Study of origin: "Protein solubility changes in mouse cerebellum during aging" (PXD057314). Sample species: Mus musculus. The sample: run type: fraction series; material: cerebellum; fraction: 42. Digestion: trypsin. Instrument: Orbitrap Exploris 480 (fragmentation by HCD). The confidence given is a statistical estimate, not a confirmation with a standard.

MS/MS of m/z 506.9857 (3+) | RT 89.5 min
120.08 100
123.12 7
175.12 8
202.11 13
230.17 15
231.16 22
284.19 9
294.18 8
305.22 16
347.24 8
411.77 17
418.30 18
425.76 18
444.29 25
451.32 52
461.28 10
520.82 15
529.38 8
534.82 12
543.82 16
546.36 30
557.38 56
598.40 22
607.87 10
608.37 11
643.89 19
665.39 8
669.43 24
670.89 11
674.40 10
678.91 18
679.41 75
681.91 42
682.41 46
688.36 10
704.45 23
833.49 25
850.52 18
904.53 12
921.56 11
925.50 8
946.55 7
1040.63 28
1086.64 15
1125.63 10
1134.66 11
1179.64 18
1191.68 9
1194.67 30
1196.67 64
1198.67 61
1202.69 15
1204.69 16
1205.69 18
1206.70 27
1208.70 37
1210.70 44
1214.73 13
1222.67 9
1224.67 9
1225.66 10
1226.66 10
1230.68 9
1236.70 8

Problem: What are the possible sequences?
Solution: [TMTpro]-RIFEAFK[TMTpro]
Estimated confidence: good
Also possible: n/a

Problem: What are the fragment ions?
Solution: imm(F) = 120.08, b1^2+ = 231.16, whole tag = 305.22, b4^2+ = 425.76, y1 = 451.32, b5^2+ = 461.28, y6-H2O^2+ = 520.82, b6^2+ = 534.82, b2-NH3 = 557.38, y2 = 598.40, y3 = 669.43, b3-NH3 = 704.45, b4-NH3 = 833.49, b4 = 850.52, b5-NH3 = 904.53, b5 = 921.56